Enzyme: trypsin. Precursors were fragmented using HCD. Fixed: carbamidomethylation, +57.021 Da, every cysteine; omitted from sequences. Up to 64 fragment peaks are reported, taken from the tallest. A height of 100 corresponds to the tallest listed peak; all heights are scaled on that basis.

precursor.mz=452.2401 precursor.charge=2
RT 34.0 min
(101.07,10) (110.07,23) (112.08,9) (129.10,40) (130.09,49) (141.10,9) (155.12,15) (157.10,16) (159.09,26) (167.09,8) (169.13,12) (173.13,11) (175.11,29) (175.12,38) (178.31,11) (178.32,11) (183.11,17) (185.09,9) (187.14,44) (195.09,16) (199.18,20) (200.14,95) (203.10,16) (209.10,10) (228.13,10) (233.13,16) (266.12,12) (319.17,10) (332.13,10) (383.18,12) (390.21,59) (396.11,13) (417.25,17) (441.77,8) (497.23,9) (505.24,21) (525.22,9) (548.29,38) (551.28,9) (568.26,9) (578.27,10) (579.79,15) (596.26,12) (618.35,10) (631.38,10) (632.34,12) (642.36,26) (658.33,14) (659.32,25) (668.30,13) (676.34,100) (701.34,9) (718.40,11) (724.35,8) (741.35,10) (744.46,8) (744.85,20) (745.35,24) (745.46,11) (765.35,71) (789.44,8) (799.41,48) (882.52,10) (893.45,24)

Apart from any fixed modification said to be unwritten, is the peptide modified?
None to report.

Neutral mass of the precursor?
The expression (m/z − 1.00728) × 2 evaluates to 902.466 Da.

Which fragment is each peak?
175.12 (y1 +R), 417.25 (y3 +LE), 548.29 (y4 +M), 676.34 (y5 +Q), 228.13 (b2 +NI), 658.33 (y5-H2O), 659.32 (y5-NH3), 200.14 (a2), 101.07 (immonium Q)

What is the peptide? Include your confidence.
NIQMLER - 99%